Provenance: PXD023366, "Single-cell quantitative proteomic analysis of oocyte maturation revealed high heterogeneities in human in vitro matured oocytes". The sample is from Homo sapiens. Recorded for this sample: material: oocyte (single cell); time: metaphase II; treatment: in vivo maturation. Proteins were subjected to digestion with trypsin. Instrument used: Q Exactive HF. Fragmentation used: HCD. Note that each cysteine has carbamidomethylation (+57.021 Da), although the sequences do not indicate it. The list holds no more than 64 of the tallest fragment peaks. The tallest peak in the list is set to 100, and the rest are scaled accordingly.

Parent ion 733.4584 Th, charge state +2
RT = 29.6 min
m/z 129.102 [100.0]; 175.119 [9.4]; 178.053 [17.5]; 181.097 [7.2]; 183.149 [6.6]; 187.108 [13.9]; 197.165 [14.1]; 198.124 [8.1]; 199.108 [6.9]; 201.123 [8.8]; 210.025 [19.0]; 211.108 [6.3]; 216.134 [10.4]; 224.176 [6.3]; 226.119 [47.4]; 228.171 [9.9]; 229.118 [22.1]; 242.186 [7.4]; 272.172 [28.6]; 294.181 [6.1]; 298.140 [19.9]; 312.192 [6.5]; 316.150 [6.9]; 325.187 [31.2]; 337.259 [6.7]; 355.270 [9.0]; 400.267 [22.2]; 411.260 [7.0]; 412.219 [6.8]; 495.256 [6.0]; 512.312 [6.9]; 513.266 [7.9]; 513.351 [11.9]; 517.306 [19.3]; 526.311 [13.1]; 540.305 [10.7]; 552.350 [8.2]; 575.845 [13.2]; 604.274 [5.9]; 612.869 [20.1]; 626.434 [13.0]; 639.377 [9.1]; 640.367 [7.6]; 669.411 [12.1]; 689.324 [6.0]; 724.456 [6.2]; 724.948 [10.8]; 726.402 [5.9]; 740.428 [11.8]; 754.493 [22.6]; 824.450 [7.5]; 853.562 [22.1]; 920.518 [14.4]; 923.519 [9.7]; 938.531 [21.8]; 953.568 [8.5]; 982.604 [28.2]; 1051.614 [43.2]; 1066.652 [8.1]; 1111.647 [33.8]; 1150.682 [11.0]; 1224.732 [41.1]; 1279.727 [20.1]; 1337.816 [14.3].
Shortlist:
- KLLEEVQLLKPR [99%]
Elemental formula: C67H120N18O18
Matched intensity: 35%
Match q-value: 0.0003
Precursor neutral mass: 1464.902 Da
Residues the ladder does not order: none
What each peak is:
m/z 129.102 [100.0] [n/a]; 175.119 [9.4] [y1]; 178.053 [17.5] [n/a]; 181.097 [7.2] [n/a]; 183.149 [6.6] [n/a]; 187.108 [13.9] [n/a]; 197.165 [14.1] [n/a]; 198.124 [8.1] [n/a]; 199.108 [6.9] [n/a]; 201.123 [8.8] [n/a]; 210.025 [19.0] [n/a]; 211.108 [6.3] [n/a]; 216.134 [10.4] [n/a]; 224.176 [6.3] [b2-H2O]; 226.119 [47.4] [n/a]; 228.171 [9.9] [n/a]; 229.118 [22.1] [n/a]; 242.186 [7.4] [b2]; 272.172 [28.6] [y2]; 294.181 [6.1] [n/a]; 298.140 [19.9] [n/a]; 312.192 [6.5] [n/a]; 316.150 [6.9] [n/a]; 325.187 [31.2] [n/a]; 337.259 [6.7] [b3-H2O]; 355.270 [9.0] [b3]; 400.267 [22.2] [y3]; 411.260 [7.0] [n/a]; 412.219 [6.8] [n/a]; 495.256 [6.0] [n/a]; 512.312 [6.9] [n/a]; 513.266 [7.9] [n/a]; 513.351 [11.9] [y4]; 517.306 [19.3] [n/a]; 526.311 [13.1] [n/a]; 540.305 [10.7] [n/a]; 552.350 [8.2] [n/a]; 575.845 [13.2] [n/a]; 604.274 [5.9] [n/a]; 612.869 [20.1] [y10++]; 626.434 [13.0] [y5]; 639.377 [9.1] [n/a]; 640.367 [7.6] [n/a]; 669.411 [12.1] [y11++]; 689.324 [6.0] [n/a]; 724.456 [6.2] [precursor-H2O++]; 724.948 [10.8] [precursor-NH3++]; 726.402 [5.9] [n/a]; 740.428 [11.8] [n/a]; 754.493 [22.6] [y6]; 824.450 [7.5] [n/a]; 853.562 [22.1] [y7]; 920.518 [14.4] [n/a]; 923.519 [9.7] [n/a]; 938.531 [21.8] [n/a]; 953.568 [8.5] [b8]; 982.604 [28.2] [y8]; 1051.614 [43.2] [n/a]; 1066.652 [8.1] [b9]; 1111.647 [33.8] [y9]; 1150.682 [11.0] [n/a]; 1224.732 [41.1] [y10]; 1279.727 [20.1] [n/a]; 1337.816 [14.3] [y11].